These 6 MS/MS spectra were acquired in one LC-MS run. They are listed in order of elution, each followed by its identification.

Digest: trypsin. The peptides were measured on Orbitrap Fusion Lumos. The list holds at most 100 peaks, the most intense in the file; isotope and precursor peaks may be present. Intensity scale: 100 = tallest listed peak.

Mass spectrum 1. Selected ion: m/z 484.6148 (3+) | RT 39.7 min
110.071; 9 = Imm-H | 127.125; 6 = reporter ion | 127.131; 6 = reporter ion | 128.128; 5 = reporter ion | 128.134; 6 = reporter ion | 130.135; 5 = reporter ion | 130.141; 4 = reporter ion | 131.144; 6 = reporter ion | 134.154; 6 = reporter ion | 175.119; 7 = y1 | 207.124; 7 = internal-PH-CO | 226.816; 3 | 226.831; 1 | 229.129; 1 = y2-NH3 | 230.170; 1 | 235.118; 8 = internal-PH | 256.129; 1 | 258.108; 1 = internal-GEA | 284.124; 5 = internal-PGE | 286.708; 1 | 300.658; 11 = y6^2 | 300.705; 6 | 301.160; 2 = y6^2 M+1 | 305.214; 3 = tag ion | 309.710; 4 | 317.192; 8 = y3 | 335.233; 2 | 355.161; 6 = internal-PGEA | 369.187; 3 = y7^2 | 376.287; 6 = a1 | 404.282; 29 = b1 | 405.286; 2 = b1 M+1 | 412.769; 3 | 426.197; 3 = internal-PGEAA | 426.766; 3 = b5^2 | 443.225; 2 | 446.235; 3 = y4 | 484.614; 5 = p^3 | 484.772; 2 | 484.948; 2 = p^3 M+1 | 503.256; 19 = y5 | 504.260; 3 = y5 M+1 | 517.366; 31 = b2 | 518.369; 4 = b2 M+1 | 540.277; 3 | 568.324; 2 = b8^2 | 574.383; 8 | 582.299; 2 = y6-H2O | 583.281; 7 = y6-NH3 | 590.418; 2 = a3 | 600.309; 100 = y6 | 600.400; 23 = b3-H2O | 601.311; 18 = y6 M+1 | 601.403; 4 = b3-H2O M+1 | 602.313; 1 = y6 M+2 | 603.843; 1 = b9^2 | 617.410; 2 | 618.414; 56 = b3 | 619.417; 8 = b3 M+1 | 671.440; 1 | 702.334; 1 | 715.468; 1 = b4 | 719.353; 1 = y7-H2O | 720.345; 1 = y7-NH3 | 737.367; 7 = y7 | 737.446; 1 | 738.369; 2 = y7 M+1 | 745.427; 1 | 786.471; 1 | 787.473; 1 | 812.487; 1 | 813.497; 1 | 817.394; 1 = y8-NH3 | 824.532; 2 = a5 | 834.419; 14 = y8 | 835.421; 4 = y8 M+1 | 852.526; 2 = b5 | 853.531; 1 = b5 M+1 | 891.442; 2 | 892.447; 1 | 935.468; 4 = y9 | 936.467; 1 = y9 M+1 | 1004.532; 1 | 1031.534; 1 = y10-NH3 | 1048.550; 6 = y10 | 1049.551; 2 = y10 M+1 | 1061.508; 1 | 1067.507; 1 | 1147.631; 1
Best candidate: (+304.21)-VITPHPGEAAR
Estimated confidence: 99%
Alternative assignments: n/a

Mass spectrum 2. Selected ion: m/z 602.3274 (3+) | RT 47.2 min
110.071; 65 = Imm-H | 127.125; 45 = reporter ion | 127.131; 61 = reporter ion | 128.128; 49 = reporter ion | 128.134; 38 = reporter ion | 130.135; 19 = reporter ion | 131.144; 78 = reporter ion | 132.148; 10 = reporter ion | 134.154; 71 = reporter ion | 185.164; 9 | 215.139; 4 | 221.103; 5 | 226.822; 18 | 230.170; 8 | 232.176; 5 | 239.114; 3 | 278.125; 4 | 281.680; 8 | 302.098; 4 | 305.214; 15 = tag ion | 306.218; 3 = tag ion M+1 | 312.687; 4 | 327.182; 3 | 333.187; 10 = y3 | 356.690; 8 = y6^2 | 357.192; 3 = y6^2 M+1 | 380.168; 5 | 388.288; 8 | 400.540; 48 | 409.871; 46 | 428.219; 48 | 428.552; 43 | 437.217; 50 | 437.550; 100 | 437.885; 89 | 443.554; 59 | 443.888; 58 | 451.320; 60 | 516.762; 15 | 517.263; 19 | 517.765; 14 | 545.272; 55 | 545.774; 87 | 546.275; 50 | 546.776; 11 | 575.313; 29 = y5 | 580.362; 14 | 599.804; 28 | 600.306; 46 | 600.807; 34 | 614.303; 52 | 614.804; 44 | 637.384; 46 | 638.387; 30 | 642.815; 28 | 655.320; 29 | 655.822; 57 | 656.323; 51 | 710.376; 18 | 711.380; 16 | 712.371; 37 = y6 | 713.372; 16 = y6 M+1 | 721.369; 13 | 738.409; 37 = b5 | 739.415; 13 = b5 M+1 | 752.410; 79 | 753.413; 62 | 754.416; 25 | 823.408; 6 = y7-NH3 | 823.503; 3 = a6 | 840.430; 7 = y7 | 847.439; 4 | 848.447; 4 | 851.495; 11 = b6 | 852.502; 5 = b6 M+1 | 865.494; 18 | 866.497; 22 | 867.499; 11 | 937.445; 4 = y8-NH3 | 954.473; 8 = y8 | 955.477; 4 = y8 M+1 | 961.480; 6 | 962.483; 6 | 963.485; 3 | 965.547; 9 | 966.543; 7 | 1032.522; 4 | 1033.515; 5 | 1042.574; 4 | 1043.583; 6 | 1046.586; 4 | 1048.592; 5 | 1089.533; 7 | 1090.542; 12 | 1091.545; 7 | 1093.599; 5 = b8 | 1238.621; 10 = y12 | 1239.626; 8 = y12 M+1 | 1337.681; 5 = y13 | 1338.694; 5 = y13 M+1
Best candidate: (+304.21)-YVGGGLNQHIESAR
Estimated confidence: 99%
Alternative assignments: n/a

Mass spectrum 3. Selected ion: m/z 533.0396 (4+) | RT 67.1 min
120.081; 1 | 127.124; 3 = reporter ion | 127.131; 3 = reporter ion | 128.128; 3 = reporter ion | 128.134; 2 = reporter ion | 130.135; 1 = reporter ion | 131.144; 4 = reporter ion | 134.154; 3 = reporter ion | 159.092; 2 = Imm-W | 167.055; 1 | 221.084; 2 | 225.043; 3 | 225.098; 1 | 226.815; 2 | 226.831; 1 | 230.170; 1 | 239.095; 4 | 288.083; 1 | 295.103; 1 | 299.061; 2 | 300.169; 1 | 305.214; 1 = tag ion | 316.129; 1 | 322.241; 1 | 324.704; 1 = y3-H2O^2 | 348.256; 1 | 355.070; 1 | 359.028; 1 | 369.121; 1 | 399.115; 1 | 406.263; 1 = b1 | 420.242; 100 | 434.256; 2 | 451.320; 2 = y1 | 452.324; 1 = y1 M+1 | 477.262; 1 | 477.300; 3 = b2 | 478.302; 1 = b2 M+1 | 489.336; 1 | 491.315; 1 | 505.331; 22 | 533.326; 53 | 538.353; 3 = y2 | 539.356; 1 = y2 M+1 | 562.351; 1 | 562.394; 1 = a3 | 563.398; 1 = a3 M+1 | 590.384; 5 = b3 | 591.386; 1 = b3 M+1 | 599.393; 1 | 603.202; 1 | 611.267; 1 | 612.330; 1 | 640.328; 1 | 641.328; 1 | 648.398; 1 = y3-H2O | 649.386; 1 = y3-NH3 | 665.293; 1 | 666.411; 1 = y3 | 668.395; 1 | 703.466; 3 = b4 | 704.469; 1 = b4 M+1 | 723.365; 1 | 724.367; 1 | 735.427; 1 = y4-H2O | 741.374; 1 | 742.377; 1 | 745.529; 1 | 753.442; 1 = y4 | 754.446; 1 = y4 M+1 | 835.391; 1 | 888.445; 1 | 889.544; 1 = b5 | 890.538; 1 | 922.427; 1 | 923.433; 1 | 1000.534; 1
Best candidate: (+304.21)-TAIIWEGDDASQSK(+304.21)
Estimated confidence: 90%
Alternative assignments: n/a

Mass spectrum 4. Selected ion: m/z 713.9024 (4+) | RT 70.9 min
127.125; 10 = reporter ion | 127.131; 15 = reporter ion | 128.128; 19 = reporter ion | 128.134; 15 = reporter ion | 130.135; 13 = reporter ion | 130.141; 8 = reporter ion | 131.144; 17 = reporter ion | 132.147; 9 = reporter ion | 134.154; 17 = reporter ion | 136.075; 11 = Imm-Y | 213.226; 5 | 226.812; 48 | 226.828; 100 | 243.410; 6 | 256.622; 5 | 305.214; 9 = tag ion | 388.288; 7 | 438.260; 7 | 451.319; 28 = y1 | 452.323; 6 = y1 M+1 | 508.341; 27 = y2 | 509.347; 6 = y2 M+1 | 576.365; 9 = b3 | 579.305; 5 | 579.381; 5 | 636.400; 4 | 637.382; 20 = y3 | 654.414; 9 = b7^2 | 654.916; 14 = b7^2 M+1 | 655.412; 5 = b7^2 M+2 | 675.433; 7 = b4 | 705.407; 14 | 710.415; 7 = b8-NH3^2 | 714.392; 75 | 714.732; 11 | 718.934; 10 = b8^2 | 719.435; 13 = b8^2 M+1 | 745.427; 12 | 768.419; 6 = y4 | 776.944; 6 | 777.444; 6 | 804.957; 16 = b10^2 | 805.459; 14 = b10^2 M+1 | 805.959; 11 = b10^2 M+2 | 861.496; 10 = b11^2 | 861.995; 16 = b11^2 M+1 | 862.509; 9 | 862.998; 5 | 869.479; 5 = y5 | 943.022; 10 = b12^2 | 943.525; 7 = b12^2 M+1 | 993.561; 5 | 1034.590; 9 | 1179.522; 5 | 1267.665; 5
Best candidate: (+304.21)-VTAVEAK(+304.21)EDGIYVTMEGK(+304.21)
Estimated confidence: 99%
Alternative assignments: n/a

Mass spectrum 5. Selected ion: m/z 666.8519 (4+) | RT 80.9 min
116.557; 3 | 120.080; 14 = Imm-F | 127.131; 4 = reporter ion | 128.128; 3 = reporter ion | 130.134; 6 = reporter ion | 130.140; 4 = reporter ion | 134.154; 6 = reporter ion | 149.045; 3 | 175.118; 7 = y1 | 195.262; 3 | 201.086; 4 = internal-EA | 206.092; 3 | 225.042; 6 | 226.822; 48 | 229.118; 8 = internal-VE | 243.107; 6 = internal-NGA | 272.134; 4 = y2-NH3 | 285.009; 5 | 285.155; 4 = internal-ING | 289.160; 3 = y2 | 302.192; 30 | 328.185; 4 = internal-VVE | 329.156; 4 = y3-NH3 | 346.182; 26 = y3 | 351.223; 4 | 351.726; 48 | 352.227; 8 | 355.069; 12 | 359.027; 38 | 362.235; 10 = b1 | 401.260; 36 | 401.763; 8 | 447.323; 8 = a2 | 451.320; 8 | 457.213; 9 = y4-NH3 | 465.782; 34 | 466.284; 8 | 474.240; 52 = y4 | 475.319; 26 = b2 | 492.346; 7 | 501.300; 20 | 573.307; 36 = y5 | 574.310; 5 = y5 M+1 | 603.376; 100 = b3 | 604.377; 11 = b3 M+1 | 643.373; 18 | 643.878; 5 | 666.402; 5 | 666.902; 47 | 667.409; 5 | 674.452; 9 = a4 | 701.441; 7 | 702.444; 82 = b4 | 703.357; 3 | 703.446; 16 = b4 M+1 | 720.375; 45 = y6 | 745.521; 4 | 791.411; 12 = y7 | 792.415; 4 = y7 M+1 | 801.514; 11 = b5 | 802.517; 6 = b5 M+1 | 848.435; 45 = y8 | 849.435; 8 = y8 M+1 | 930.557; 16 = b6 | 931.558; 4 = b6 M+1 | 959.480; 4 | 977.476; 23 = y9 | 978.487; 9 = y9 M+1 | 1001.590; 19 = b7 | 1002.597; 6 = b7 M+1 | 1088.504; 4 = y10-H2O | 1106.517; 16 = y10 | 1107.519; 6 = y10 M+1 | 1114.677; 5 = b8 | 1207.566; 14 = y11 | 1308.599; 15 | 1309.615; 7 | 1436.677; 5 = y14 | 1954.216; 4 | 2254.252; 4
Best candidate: (+304.21)-GIQVVEAINGATTEEGAFVQGNR
Estimated confidence: 99%
Alternative assignments: n/a

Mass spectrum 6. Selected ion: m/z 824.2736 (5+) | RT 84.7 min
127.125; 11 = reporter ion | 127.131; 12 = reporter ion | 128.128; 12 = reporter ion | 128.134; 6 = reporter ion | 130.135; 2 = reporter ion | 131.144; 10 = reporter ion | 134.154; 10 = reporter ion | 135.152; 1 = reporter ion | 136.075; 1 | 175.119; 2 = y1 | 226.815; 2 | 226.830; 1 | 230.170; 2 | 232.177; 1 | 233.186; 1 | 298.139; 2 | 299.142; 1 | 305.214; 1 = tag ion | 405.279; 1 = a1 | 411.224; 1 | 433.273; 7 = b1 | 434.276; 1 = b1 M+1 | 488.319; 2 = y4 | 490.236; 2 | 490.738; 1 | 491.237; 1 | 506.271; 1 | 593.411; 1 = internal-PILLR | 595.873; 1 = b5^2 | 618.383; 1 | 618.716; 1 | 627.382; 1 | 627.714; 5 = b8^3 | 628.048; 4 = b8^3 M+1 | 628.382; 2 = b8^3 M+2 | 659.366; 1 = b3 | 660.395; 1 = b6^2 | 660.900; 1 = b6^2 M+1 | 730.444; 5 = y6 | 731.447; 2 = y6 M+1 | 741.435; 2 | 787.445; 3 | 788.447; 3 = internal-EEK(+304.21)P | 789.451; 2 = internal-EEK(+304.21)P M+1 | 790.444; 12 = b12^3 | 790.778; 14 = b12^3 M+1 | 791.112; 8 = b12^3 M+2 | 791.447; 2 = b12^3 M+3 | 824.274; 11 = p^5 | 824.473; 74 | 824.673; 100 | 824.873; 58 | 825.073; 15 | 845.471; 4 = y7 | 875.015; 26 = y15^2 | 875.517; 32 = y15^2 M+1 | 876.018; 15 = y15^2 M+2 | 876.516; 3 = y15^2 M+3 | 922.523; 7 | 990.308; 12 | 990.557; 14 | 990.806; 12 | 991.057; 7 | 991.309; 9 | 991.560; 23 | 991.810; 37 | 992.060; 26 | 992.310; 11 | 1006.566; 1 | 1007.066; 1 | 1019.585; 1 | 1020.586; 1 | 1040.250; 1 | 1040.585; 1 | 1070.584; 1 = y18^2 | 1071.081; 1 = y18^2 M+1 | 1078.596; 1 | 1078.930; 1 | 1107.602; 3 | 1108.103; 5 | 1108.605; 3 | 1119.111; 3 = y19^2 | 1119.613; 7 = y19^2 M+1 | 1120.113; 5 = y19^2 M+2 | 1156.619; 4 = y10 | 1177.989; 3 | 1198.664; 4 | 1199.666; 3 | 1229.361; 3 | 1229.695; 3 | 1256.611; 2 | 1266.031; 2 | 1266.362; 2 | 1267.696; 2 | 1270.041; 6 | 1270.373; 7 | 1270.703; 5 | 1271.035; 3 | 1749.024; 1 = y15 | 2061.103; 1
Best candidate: (+304.21)-QPEVK(+304.21)EEK(+304.21)PEFDPILLRPVDDLELTVR
Estimated confidence: 90%
Alternative assignments: n/a